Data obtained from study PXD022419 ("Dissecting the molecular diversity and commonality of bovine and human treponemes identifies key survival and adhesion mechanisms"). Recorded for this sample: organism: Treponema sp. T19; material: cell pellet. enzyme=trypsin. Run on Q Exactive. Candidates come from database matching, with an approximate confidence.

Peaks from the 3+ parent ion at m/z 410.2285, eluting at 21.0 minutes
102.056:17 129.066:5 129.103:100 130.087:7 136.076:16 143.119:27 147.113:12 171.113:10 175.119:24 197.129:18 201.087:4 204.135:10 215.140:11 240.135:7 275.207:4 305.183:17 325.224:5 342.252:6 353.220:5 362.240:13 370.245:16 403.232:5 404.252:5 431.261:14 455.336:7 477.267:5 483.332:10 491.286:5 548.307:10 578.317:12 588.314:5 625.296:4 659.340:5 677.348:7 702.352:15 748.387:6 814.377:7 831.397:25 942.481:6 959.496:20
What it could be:
1) VAVKENGQLDR (high)
PTMs: none; Intensity explained: 30%; Backbone bonds with an ion: 7 of 10; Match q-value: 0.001; Precursor neutral mass: 1227.664 Da; Order taken from the database: V1-A2, G7-Q8, L9-D10
Peak labels:
imm E	102.06
a2	143.12
b2	171.11
y1	175.12
y3	403.23
y5	588.31
y6	702.35
y7-NH3	814.38
y7	831.40
y8	959.50
Probable second peptide in the scan: KAGILAEADSKK, charge 3, m/z 410.91; its peaks: y1 147.11, y2 275.21, y3 362.24, b4 370.25, y4 477.27, b5 483.33, y5 548.31, y6 677.35, y7 748.39